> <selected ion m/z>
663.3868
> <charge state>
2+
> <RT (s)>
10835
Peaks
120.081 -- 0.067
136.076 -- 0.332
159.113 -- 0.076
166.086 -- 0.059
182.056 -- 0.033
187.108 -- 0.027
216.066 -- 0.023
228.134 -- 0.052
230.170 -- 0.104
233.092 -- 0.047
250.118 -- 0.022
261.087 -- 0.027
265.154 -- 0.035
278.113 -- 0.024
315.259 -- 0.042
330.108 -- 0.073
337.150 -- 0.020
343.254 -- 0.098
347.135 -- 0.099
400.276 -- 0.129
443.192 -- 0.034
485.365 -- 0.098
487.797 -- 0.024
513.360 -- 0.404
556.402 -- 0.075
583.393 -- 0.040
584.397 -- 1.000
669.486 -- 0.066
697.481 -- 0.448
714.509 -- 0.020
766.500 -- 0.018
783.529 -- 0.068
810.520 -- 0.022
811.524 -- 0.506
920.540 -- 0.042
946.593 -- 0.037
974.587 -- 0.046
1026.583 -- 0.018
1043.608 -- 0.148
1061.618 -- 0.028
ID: [TMT6plex]-LGLALNYSVF, probability 99%
PTMs: a TMT 6/10/11-plex tag on the N-terminus; Theoretical neutral mass: 1324.7594 Da; Precursor error: -0.2 ppm; Matched intensity: 88%; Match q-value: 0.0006
Annotation: 166.086 = y1 | 265.154 = y2 | 343.254 = b1 | 400.276 = b2 | 513.360 = b3 | 584.397 = b4 | 697.481 = b5 | 811.524 = b6 | 974.587 = b7 | 1061.618 = b8 | 1043.608 = b8-H2O | 315.259 = a1 | 485.365 = a3 | 556.402 = a4 | 669.486 = a5 | 783.529 = a6 | 946.593 = a7 | 159.113 = int(SV-CO) | 187.108 = int(SV) | 228.134 = int(LN) | 250.118 = int(NY-CO) | 278.113 = int(NY) | 120.081 = Imm-F | 136.076 = Imm-Y | 230.170 = intact tag

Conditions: Material from Homo sapiens was analysed. Experimental condition: material: lung tissue; clinical group: never-smoker lung adenocarcinoma without EGFR or ALK alteration; extract: tryptic peptides, high-pH reversed-phase fraction, global proteome; fraction: 4. Protein digestion was performed with trypsin. Instrument used: Q Exactive. Fragmentation used: HCD.